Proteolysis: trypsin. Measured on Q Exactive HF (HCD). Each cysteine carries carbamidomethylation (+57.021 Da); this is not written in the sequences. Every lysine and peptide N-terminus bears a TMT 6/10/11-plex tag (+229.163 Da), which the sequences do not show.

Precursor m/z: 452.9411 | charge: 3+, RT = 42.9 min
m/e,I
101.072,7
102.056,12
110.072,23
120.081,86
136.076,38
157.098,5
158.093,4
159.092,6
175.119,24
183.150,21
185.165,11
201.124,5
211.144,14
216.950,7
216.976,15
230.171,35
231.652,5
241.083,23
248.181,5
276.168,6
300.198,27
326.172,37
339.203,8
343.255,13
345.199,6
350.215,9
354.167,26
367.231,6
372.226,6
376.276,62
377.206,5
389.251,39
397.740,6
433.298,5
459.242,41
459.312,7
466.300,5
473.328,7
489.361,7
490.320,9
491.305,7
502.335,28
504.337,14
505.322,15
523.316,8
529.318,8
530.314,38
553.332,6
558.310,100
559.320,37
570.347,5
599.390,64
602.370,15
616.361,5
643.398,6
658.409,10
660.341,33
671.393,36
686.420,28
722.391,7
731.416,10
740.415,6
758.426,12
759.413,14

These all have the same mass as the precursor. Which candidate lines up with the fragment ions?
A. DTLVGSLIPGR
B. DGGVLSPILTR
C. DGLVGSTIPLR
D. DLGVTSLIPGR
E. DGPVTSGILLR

B fits best.

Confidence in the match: confident
Assignments:
y(1)+ 175.119
y(2)+ 276.168
y(3)+ 389.251
y(4)+ 502.335
y(5)+ 599.390
y(5)++ 300.198
y(6)+ 686.420
b(1)+ 345.199
b(3)+ 459.242
b(4)+ 558.310
b(5)+ 671.393
b(6)+ 758.426
y(1)-NH3+ 158.093
y(3)-NH3+ 372.226
b(6)-H2O+ 740.415
a(4)+ 530.314
a(5)+ 643.398
whole tag 230.171